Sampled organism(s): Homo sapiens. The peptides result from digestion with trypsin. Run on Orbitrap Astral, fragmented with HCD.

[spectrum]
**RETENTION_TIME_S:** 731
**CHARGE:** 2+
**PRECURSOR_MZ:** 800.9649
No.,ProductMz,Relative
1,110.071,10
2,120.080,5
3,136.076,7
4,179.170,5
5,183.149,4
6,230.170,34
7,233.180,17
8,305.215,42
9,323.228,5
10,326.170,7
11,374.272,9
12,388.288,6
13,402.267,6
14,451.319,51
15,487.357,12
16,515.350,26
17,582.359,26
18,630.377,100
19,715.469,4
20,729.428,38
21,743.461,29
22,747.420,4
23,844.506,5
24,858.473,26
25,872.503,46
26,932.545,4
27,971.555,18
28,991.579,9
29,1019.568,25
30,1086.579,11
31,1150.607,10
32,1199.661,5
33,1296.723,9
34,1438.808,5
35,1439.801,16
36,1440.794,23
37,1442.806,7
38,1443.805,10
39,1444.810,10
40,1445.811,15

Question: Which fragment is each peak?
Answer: 451.32 y1 +K[+304.2071], 582.36 y2 +M, 729.43 y3 +F, 858.47 y4 +E, 971.56 y5 +I, 1086.58 y6 +D, 1199.66 y7 +L, 402.27 b1 +[+304.2071]-P, 515.35 b2 +L, 630.38 b3 +D, 743.46 b4 +I, 872.50 b5 +E, 1019.57 b6 +F, 1150.61 b7 +M, 374.27 a1, 487.36 a2, 715.47 a4, 844.51 a5, 991.58 a6, 120.08 immonium F, 305.22 intact tag

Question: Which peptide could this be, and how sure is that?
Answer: [+304.2071]-PLDIEFMK[+304.2071] [high, 95%]

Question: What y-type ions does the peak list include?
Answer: y1, y2, y3, y4, y5, y6 and y7.

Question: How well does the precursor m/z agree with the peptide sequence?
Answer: The calculated value is m/z 800.9668, and the resulting error is -2.4 ppm.